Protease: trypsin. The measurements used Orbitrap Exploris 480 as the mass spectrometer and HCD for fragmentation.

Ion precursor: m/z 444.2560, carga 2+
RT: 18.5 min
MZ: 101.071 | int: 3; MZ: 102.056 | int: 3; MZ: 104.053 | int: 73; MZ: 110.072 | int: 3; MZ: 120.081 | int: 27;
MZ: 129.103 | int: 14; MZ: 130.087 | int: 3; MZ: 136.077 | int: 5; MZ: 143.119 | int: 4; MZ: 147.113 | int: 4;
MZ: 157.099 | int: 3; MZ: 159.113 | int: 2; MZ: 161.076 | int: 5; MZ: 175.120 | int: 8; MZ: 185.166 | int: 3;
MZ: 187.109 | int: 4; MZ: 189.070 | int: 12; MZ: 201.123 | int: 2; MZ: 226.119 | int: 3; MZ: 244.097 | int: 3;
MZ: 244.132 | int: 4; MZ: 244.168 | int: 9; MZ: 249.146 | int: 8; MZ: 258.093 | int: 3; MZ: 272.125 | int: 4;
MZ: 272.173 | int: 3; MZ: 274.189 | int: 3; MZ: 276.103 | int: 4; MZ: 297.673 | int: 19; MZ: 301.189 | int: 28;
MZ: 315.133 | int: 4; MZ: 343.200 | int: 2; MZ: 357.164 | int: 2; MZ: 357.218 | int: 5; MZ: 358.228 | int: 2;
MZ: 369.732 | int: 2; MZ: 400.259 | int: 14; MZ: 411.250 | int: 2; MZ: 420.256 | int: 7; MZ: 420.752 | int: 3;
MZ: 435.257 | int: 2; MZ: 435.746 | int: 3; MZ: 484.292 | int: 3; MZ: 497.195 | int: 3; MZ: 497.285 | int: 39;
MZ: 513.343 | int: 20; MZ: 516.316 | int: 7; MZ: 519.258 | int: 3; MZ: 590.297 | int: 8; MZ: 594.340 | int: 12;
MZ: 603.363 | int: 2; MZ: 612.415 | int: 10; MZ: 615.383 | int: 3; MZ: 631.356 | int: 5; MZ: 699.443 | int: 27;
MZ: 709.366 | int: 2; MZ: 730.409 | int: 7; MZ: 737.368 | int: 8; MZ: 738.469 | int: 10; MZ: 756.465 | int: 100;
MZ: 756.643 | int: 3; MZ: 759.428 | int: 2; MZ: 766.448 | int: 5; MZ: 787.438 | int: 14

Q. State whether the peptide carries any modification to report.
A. Nope.

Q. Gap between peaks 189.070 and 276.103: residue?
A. It works out to 87.033, which fits serine (S) (residue mass 87.032).

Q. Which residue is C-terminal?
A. Lysine, K.

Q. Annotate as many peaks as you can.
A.
m/z 104.053: M immonium
m/z 129.103: y(1)-H2O
m/z 130.087: y(1)-NH3
m/z 147.113: y(1)
m/z 157.099: int(VG)
m/z 159.113: int(SV-CO)
m/z 161.076: a(2)
m/z 187.109: int(SV)
m/z 189.070: b(2)
m/z 226.119: int(GSV-H2O)
m/z 244.132: int(GSV)
m/z 244.168: y(2)
m/z 258.093: b(3)-H2O
m/z 276.103: b(3)
m/z 301.189: y(3)
m/z 357.164: b(4)-H2O
m/z 357.218: int(GSVL)
m/z 369.732: y(8)-H2O++
m/z 400.259: y(4)
m/z 435.257: parent-H2O++
m/z 435.746: parent-NH3++
m/z 513.343: y(5)
m/z 612.415: y(6)
m/z 699.443: y(7)
m/z 756.465: y(8)

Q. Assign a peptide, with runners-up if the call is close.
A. MGSVLVGPK
Assignment confidence: very high, 99%
Probably co-isolated: KFNEAFPPGPAR (3+, m/z 444.24): y(1) 175.120, y(5) 497.285, b(4) 519.258, b(5) 590.297, y(6) 594.340, b(6) 737.368